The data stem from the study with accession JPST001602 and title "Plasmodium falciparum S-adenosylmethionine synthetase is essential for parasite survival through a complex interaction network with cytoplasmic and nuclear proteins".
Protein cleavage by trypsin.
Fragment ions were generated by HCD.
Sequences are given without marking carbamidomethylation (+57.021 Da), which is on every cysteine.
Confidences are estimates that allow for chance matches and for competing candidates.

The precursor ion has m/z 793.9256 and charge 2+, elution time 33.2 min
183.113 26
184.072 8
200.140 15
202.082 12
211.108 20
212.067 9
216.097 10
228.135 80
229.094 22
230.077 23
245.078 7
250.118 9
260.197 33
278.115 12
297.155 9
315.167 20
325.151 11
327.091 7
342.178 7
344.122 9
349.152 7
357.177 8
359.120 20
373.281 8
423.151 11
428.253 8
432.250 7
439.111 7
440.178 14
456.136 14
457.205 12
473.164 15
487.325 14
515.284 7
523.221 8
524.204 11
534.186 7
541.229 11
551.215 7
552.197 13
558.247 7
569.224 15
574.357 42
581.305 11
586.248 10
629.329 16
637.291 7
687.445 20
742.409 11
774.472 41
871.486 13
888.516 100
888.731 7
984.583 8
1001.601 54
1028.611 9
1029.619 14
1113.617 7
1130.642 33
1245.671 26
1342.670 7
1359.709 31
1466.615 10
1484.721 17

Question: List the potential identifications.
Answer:
* LNNDEINSISNIIK - 0.99

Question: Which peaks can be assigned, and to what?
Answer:
184.07 NS-H2O internal
200.14 a2
202.08 NS internal
211.11 b2-NH3
228.14 b2
229.09 NN internal
230.08 ND internal
245.08 DE internal
260.20 y2
297.16 INS-H2O internal
315.17 INS internal
325.15 b3-NH3
342.18 b3
344.12 NND internal
357.18 EIN internal
359.12 NDE internal
373.28 y3
428.25 INSI internal
440.18 b4-NH3
457.21 b4
473.16 NNDE internal
487.33 y4
569.22 b5-NH3
574.36 y5
586.25 b5
687.45 y6
774.47 y7
871.49 y8-NH3
888.52 y8
984.58 y9-NH3
1001.60 y9
1113.62 y10-NH3
1130.64 y10
1245.67 y11
1359.71 y12

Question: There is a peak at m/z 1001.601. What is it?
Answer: The peak at m/z 1001.601 is y9: the last 9 residues (INSISNIIK), charge 1+.

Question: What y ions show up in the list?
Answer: y2, y3, y4, y5, y6, y7, y8, y9, y10, y11 and y12.